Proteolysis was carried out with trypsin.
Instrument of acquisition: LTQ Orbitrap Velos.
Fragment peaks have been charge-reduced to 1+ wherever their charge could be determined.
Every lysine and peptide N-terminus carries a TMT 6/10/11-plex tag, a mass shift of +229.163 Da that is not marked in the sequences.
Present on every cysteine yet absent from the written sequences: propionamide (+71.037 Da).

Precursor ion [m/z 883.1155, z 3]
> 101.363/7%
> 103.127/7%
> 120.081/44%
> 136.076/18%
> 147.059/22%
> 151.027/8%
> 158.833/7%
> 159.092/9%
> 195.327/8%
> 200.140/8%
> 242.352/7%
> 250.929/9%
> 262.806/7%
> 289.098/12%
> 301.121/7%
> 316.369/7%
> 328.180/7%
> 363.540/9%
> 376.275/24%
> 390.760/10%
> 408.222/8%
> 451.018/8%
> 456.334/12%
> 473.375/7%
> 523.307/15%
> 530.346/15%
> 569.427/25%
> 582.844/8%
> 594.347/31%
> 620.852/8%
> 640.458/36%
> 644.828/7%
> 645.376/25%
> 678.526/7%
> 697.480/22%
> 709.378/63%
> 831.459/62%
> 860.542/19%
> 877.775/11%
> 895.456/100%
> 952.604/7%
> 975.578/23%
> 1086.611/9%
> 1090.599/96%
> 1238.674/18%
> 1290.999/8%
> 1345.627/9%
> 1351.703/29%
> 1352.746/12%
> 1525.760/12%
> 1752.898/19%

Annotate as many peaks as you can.
376.275 = y1 +K, 523.307 = y2 +M[Oxidation], 594.347 = y3 +A, 709.378 = y4 +D, 895.456 = y5 +W, 456.334 = b2 +LL, 569.427 = b3 +L, 640.458 = b4 +A, 697.480 = b5 +G, 860.542 = b6 +Y, 975.578 = b7 +D, 1090.599 = b8 +D, 1351.703 = b10 +FN, 1525.760 = b11 +C, 1752.898 = b13 +NI, 530.346 = y3-CH4SO, 645.376 = y4-CH4SO, 831.459 = y5-CH4SO, 289.098 = internal NC, 120.081 = F immonium, 136.076 = Y immonium, 159.092 = W immonium

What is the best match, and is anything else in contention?
LLLAGYDDFNCNIWDAM[Oxidation]K
Chance of being right: 99%
Close rivals: n/a

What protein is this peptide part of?
Guanine nucleotide-binding protein G(I)/G(S)/G(T) subunit beta-2 (Gnb2, P62880), residues 284 to 301.